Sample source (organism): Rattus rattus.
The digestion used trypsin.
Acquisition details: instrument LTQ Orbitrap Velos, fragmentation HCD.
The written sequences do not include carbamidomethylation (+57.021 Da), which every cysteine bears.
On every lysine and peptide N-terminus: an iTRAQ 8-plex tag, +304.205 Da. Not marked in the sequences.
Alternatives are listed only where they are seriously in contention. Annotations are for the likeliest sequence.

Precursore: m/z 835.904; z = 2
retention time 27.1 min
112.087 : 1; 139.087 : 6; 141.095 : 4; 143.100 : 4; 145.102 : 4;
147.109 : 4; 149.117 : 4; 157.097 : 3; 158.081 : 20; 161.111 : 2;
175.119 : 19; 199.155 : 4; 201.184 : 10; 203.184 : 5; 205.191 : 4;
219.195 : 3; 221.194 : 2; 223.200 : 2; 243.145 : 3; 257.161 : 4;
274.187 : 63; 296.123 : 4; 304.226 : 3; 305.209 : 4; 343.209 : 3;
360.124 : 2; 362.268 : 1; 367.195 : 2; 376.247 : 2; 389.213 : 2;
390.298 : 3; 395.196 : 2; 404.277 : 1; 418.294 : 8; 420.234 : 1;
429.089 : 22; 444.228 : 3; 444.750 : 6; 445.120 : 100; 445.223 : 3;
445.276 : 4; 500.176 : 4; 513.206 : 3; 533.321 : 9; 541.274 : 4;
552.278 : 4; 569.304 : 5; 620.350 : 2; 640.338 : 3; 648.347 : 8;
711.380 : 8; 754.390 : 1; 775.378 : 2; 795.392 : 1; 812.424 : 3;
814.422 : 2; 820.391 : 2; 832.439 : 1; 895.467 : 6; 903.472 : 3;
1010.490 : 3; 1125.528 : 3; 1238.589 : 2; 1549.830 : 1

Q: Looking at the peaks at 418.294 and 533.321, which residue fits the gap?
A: The spacing of 115.027 matches aspartate (D), whose residue mass is 115.027.

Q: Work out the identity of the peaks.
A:
- y1, 175.119
- y2, 274.187
- y3, 389.213
- y7, 775.378
- b1, 418.294
- b2, 533.321
- b3, 648.347
- b4, 795.392
- y2-NH3, 257.161
- y5-CH4SO, 569.304
- y6-CH4SO, 640.338
- y7-CH4SO, 711.380
- y8-CH4SO, 812.424
- b5-CH4SO, 832.439
- b6-CH4SO, 903.472
- a1, 390.298
- a3, 620.350
- PM(+15.99)D internal, 360.124
- imm(R-NH3), 112.087
- intact tag, 305.209

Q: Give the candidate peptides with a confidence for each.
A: IDDM(+15.99)TAAPM(+15.99)DVR, 99%

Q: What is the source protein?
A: Replication protein A 32 kDa subunit (Rpa2, Q63528, Rattus norvegicus), residues 94 to 105.

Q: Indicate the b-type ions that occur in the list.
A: b1, b2, b3 and b4.

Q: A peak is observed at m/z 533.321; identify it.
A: Ion: b2. m/z: 533.321. Corresponds to the first 2 residues (ID), charge 1+.

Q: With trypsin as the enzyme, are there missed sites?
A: None present.